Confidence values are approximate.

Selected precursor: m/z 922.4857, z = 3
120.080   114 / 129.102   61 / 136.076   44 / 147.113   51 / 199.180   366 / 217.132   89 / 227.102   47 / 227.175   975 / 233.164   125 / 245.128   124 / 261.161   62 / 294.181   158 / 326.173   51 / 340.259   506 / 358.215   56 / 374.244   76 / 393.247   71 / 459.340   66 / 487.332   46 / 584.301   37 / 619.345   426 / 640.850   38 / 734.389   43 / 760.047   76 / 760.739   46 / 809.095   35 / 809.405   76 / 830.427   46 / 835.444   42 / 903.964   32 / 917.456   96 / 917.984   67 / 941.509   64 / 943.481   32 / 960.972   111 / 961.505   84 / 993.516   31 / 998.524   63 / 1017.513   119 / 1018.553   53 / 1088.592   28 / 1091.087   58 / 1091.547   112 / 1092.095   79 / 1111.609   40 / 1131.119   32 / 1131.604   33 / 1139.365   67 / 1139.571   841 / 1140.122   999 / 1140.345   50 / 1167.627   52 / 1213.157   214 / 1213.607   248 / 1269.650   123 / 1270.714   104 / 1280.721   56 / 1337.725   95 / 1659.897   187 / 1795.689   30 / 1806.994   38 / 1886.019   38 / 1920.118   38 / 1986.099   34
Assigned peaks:
ion	m/z
y1	147.113
y2	294.181
y3	393.247
y5	619.345
y15^2+	917.456
y16^2+	960.972
y17^2+	1017.513
y19^2+	1139.571
y21^2+	1269.650
b2	227.175
b3	340.259
b4	487.332
y1-H2O	129.102
a2	199.180
int. FP-CO	217.132
int. PE	227.102
int. LF-CO	233.164
int. FP	245.128
int. LF	261.161
int. PEV	326.173
int. LFP	358.215
int. LLF	374.244
Imm-F	120.080
Imm-Y	136.076
Peptide: LLLFPFLSPQRDPEIYTDPEVFK with an M+1 precursor
Estimated probability: 90%
Formula: C133H198N28O36; Theoretical neutral mass: 2763.4524 Da; Backbone bonds with an ion: 10 of 22; Source protein: Prostacyclin synthase (PTGIS, Q16647); Neutral mass: 2764.435 Da (M+1 peak); Stretches of unproven order: P5-F6, P9-D18, P19-E20

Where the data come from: The sample analysed here came from Homo sapiens. The sample was digested using trypsin. Note that fragmentation was by HCD.